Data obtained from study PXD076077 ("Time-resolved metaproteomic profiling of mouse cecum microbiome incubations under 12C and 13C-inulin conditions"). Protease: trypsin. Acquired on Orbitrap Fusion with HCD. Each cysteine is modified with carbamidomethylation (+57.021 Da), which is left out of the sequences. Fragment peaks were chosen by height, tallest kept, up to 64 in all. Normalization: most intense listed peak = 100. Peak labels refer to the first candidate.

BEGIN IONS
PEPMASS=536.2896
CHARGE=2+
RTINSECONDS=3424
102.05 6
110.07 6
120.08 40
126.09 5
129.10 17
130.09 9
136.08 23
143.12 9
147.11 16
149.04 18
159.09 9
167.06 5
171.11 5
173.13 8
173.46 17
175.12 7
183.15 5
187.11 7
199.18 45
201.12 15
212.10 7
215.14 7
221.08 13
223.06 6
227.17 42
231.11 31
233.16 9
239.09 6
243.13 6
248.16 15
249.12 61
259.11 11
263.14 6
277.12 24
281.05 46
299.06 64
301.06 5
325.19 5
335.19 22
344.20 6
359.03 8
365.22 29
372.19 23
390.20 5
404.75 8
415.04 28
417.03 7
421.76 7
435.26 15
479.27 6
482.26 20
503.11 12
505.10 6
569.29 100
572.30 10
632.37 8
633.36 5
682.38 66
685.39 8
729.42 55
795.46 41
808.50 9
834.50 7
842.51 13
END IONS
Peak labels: 147.11 y1, 248.16 y2, 335.19 y3, 482.26 y4, 569.29 y5, 682.38 y6, 795.46 y7, 277.12 b2, 390.20 b3, 129.10 y1-H2O, 130.09 y1-NH3, 259.11 b2-H2O, 372.19 b3-H2O, 572.30 b5-H2O, 102.05 a1, 249.12 a2, 173.13 int(LS-CO), 199.18 int(LL-CO), 201.12 int(LS), 227.17 int(LL), 120.08 imm(F)
Peptide call: EFLLSFSTK, 0.99
Modifications: none
Chemical formula: C51H78N10O15
Monoisotopic mass: 1070.5648 Da
Mass error: -0.2 ppm
Matched intensity: 51%
Order not shown by the fragments: E1-F2